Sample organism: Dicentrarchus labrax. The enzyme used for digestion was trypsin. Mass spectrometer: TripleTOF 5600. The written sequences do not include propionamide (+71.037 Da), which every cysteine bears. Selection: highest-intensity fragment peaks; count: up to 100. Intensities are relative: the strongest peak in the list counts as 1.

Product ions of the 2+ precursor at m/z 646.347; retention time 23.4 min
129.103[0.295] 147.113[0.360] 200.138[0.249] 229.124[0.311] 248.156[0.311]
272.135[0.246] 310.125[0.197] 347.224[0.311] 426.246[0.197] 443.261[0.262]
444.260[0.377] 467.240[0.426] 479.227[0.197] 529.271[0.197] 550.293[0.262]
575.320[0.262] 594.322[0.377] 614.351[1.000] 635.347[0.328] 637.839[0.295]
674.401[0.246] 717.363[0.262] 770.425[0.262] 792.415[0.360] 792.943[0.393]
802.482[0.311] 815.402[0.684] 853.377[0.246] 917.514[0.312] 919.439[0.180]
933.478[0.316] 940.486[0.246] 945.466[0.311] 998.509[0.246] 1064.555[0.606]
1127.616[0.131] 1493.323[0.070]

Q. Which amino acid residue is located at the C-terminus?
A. K, lysine.

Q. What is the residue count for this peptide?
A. 11 residues long.

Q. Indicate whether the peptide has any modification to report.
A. Yes, as follows: oxidation on M3.

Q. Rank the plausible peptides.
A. NLM[+15.9949]DKVVEVTK
Assignment confidence: 99%

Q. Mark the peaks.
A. y1 at 147.113, a2 at 200.138, y2 at 248.156, y3 at 347.224, precursor-NH3++ at 637.839, y6 at 674.401, b6 at 717.363, y7 at 802.482, y8 at 917.514, b8 at 945.466, y9 at 1064.555

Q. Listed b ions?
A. b6 and b8.

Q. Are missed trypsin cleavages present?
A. The chain stayed uncut after K5, which makes 1.

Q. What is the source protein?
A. Phosphoglycerate kinase (pgk1, A0A8C4IFY6), residues 355 to 365.

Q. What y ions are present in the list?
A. y1, y2, y3, y6, y7, y8 and y9.